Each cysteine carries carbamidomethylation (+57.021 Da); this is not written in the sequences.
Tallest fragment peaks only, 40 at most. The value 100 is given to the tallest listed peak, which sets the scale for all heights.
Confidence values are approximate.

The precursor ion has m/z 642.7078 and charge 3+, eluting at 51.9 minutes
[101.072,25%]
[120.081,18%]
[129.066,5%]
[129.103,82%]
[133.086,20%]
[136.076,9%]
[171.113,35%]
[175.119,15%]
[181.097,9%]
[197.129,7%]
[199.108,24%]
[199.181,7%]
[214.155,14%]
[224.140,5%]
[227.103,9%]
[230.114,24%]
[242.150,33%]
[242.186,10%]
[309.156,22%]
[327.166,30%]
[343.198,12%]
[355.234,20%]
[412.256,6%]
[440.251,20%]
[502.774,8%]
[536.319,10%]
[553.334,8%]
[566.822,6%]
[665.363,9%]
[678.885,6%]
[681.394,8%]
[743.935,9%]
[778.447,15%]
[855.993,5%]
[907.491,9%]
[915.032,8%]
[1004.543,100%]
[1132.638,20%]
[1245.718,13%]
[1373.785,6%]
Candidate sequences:
* PTQILQIKPELELTFR [high]
Elemental formula: C89H148N22O25 | Monoisotopic mass: 1925.0986 Da | Precursor error: +1.5 ppm | Share of listed intensity explained: 81% | Observed mass: 1925.102 Da
What each peak is:
101.072 immonium Q
120.081 immonium F
171.113 a2
175.119 y1
181.097 b2-H2O
199.108 b2
214.155 internal QI-CO
227.103 internal PE
230.114 internal TQ
242.150 internal QI
242.186 internal IK
309.156 b3-H2O
327.166 b3
343.198 internal TQI
355.234 internal QIL
412.256 a4
440.251 b4
502.774 y8^2
536.319 y4
553.334 b5
566.822 y9^2
665.363 y5
678.885 y11-NH3^2
681.394 b6
743.935 y12^2
778.447 y6
855.993 y14-NH3^2
907.491 y7
915.032 y15^2
1004.543 y8
1132.638 y9
1245.718 y10
1373.785 y11

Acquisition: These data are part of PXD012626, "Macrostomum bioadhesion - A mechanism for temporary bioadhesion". Derived from Macrostomum lignano. Sample conditions: strain: DV1; material: tail tissue; extract: deglycosylated. For digestion, trypsin was used. The measurements used Q Exactive as the mass spectrometer and HCD for fragmentation.